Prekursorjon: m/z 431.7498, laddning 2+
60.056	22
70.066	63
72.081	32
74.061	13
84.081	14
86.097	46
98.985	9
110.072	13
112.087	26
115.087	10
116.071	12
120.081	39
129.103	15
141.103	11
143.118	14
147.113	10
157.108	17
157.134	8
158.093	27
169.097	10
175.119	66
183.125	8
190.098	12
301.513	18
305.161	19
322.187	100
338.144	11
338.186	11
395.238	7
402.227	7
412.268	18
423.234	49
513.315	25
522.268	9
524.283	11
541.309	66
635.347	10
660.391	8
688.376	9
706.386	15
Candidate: RAIAEFR
Certainty: very strong, 99%
Modifications: none; Molecular formula: C38H63N13O10; Calculated mass: 861.4821 Da; Error: +3.4 ppm; From protein: Pyruvate carboxylase (OGH68_01335, A0ABY6HZW2); Position in protein: 409-415; Neutral mass: 861.485 Da
Marked peaks: 86.10 Imm-L/I | 112.09 Imm-R-NH3 | 120.08 Imm-F | 157.11 y1-H2O | 158.09 y1-NH3 | 175.12 y1 | 305.16 y2-NH3 | 322.19 y2 | 395.24 b4-NH3 | 412.27 b4 | 423.23 precursor-NH3++ | 513.32 a5 | 522.27 y4 | 524.28 b5-NH3 | 541.31 b5 | 635.35 y5 | 688.38 b6 | 706.39 y6

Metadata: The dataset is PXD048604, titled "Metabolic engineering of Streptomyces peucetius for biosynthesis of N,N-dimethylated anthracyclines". The sample is from Streptomyces peucetius subsp. caesius. The digestion used trypsin. Mass spectrometer: Q Exactive HF. Fragmentation method: HCD.